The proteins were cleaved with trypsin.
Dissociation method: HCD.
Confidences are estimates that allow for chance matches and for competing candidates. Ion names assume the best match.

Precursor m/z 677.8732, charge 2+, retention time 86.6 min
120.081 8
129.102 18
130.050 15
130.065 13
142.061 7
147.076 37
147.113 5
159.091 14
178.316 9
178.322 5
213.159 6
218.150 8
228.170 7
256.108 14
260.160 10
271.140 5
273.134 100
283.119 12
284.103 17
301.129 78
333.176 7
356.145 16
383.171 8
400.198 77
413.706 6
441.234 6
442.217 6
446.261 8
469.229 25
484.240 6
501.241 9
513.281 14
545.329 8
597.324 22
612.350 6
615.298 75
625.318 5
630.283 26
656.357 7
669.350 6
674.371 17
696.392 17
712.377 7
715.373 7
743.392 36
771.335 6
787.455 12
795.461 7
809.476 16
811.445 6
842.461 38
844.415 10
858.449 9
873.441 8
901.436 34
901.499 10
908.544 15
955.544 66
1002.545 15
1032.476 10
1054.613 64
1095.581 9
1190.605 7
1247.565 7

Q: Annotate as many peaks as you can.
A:
147.08,y1 +Q
260.16,y2 +I
615.30,y5 +PEE
743.39,y6 +K
842.46,y7 +V
955.54,y8 +I
1054.61,y9 +V
301.13,b2 +NW
400.20,b3 +V
513.28,b4 +I
612.35,b5 +V
1095.58,b9
130.05,y1-NH3
283.12,b2-H2O
284.10,b2-NH3
383.17,b3-NH3
273.13,a2
213.16,internal-VI
228.17,internal-VK
356.15,internal-PEE
469.23,internal-PEEI
484.24,internal-KPEE
159.09,W immonium

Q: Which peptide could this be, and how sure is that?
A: NWVIVKPEEIQ (near certain)
Probable co-eluting peptide: RQTDELTGMTNIEVLDAK (3+, m/z 678.68): y1 147.11, y2 218.15, y3 333.18, y4 446.26, b4 501.24, y5 545.33, b5 630.28, y6 674.37, y7 787.46, b7 844.42, b8 901.44, y8 901.50, y9 1002.55, b9 1032.48, y11 1190.61, b11 1247.57